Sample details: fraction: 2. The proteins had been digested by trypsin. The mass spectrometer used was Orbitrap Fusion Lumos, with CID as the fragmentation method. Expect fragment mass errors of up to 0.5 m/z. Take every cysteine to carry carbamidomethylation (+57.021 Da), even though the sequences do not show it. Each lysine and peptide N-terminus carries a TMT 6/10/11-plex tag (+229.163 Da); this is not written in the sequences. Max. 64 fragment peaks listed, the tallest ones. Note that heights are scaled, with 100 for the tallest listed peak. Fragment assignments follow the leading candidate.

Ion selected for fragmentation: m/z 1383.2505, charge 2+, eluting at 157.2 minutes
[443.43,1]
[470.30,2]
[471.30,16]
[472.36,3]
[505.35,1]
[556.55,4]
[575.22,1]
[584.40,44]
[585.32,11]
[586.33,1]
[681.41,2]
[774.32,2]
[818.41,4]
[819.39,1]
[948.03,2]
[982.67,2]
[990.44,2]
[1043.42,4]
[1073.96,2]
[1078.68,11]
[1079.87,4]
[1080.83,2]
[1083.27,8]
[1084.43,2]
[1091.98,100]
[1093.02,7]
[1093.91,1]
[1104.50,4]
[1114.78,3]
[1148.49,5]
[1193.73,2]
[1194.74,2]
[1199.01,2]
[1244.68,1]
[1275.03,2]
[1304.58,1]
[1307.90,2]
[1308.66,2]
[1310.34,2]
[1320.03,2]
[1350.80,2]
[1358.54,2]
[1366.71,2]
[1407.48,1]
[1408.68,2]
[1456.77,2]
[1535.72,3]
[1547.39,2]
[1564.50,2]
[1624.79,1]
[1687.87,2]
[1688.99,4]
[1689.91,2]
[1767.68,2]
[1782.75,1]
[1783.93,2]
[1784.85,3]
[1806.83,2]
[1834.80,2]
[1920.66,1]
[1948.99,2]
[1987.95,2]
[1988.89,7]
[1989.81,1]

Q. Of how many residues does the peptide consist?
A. Residue count: 20.

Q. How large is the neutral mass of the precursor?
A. In daltons, 2764.486, from (m/z − 1.00728) × 2.

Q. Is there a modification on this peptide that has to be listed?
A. No, none.

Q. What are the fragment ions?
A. 1078.68: y7+, 1307.90: y9+ +ND, 1043.42: y16++, 1091.98: y17++ +P, 1148.49: y18++ +I, 471.30: b2+ +QI, 584.40: b3+ +I, 1834.80: b14+, 556.55: a3+, 1114.78: a8+, 472.36: b2+ isotope, 585.32: b3+ isotope, 1079.87: y7+ isotope

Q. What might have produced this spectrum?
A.
  QIIPPGFCTNTNDFLSLLEK (prob. 99%)

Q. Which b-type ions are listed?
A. b2, b3 and b14.

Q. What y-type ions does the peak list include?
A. y7, y9, y16, y17 and y18.

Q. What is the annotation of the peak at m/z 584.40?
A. m/z 584.40 is b3+: the first 3 residues (QII), charge 1+.